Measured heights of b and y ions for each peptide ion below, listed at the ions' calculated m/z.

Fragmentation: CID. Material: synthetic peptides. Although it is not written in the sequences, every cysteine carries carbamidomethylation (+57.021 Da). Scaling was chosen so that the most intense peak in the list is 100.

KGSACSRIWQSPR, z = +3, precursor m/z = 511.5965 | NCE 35
359.204 1 y3
374.182 1 b7^2
487.262 5 y4
515.283 1 y8^2
595.298 5 y9^2
630.817 5 y10^2
631.309 6 b11^2
673.342 3 y5
674.333 18 y11^2
679.835 2 b12^2
702.844 100 y12^2
786.426 1 y6

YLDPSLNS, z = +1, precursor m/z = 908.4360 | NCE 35
333.177 2 y3
392.182 2 b3
420.209 2 y4
517.262 100 y5
576.266 11 b5
632.289 39 y6
689.350 100 b6
803.393 89 b7

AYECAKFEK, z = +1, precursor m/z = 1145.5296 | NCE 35
364.150 1 b3
423.224 5 y3
524.181 8 b4
551.319 14 y4
595.218 22 b5
622.356 12 y5
723.313 23 b6
782.387 24 y6
870.381 96 b7
911.429 15 y7
999.424 100 b8
1074.492 4 y8

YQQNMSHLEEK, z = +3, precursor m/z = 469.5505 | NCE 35
147.113 12 y1
259.645 2 y4^2
276.155 25 y2
292.129 43 b2
328.174 5 y5^2
371.690 11 y6^2
405.198 5 y3
420.188 7 b3
437.210 11 y7^2
445.185 5 b7^2
494.232 21 y8^2
501.727 2 b8^2
518.282 11 y4
534.231 7 b4
558.261 100 y9^2
566.248 30 b9^2
622.290 38 y10^2
630.769 9 b10^2
655.341 9 y5
665.271 5 b5
742.373 11 y6
873.413 4 y7

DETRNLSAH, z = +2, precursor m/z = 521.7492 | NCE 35
156.077 20 y1
227.114 8 y2
245.077 2 b2
314.146 9 y3
399.714 76 y7^2
408.696 1 b7^2
427.230 2 y4
444.215 2 b8^2
464.236 63 y8^2
502.226 4 b4
541.273 3 y5
616.269 3 b5
697.374 2 y6
729.353 13 b6
798.422 6 y7
816.385 19 b7
887.422 100 b8

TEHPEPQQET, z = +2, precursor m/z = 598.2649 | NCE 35
231.098 9 b2
249.108 4 y2
368.156 4 b3
377.167 4 y3
410.185 1 b7^2
465.209 2 b4
474.215 10 b8^2
483.220 1 y8^2
505.225 1 y4
538.736 100 b9^2
547.741 4 y9^2
594.252 3 b5
819.363 8 b7
828.373 4 y7
947.422 14 b8
1076.464 4 b9

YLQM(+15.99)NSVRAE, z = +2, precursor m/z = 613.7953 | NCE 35
219.098 8 y2
277.155 14 b2
375.199 78 y3
405.213 11 b3
411.692 8 y7^2
474.267 27 y4
475.722 83 y8^2
504.750 38 b8^2
532.264 27 y9^2
540.269 100 b9^2
552.249 17 b4
561.299 27 y5
666.292 19 b5
675.342 29 y6
753.324 8 b6
822.377 40 y7
852.392 16 b7
950.436 33 y8
1008.493 16 b8
1063.520 3 y9
1079.530 3 b9